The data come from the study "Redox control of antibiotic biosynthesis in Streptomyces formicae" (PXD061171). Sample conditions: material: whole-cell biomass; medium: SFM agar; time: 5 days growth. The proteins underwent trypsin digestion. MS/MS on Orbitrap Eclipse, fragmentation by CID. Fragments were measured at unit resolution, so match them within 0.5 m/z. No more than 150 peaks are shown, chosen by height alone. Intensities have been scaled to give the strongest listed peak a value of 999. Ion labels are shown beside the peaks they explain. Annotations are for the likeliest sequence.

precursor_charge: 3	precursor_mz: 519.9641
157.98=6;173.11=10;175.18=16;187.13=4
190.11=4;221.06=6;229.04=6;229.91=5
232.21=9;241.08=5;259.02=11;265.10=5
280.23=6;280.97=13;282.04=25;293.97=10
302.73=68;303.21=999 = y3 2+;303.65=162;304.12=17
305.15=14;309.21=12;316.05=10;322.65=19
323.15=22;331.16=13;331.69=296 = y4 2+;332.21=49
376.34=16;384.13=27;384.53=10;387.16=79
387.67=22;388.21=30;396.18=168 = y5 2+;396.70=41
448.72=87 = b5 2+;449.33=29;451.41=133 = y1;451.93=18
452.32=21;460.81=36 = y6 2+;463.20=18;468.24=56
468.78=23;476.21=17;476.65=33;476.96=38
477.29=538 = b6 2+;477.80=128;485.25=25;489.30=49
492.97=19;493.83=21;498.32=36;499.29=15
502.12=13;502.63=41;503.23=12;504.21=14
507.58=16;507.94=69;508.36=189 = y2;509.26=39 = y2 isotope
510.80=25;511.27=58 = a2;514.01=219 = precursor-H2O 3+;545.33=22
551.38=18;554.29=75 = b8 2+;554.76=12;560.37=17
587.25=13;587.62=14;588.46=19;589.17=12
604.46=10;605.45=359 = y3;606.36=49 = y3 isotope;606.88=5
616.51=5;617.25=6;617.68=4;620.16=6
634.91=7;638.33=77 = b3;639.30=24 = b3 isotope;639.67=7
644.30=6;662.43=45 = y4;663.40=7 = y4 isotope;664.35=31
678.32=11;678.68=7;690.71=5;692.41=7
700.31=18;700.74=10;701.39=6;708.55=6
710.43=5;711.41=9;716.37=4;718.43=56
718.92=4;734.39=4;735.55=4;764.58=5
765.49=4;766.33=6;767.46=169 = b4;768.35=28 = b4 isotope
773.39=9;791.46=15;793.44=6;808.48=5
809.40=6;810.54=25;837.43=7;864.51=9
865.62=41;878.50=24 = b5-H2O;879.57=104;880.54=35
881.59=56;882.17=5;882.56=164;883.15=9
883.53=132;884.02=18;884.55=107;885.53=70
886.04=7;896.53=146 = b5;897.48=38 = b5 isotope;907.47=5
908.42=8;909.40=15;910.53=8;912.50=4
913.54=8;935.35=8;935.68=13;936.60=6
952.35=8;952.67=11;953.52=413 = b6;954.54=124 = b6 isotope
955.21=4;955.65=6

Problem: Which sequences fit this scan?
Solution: (tmtpro)-SFVEEGPGK(tmtpro)
Probability correct: 99%

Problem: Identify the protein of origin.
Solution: enoyl-CoA hydratase (KY5_5599, A0A291QGH4), residues 243 to 251 (not unique: other genes encoding it, 1).